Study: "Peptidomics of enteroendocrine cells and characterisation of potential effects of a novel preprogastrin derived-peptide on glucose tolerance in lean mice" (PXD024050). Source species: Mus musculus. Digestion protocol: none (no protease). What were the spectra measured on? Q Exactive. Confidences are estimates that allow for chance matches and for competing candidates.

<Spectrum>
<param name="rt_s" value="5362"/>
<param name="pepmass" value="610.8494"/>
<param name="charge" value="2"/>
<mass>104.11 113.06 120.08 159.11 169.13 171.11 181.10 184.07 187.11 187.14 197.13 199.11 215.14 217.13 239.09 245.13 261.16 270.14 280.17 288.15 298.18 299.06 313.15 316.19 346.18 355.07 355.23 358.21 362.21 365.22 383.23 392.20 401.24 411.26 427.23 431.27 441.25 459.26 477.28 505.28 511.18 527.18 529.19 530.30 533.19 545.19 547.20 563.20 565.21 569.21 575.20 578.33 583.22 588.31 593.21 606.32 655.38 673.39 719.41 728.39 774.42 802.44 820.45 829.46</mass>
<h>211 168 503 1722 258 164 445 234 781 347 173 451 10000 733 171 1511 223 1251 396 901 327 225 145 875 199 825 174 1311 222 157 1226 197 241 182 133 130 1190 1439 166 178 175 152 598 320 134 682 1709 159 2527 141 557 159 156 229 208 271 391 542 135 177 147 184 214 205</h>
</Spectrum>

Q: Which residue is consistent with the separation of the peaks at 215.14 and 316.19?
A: A residue mass of 101.05, that of threonine (T), matches the observed gap of 101.05.

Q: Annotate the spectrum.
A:
215.14  y2
316.19  y3
673.39  y6
187.11  b2
288.15  b3
401.24  b4
197.13  y2-H2O
298.18  y3-H2O
411.26  y4-H2O
655.38  y6-H2O
802.44  y7-H2O
270.14  b3-H2O
383.23  b4-H2O
530.30  b5-H2O
774.42  b7-H2O
159.11  a2
171.11  TP-CO internal
181.10  TP-H2O internal
199.11  TP internal
217.13  FP-CO internal
245.13  FP internal
261.16  LF internal
358.21  LFP internal
362.21  TLF internal
392.20  FPF internal
459.26  TLFP internal
505.28  LFPF internal
120.08  immonium F

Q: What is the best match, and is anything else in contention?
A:
- SVTLFPFLTPV, probability 0.99

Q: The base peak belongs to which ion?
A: At m/z 215.14: y2, corresponding to the last 2 residues (PV), charge 1+.

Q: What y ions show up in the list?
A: y2, y3 and y6.

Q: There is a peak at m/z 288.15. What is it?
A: For m/z 288.15, the assignment is b3: the first 3 residues (SVT), charge 1+.

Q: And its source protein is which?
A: Cytochrome P450 3A13 (Cyp3a13, Q64464), residues 222 to 232.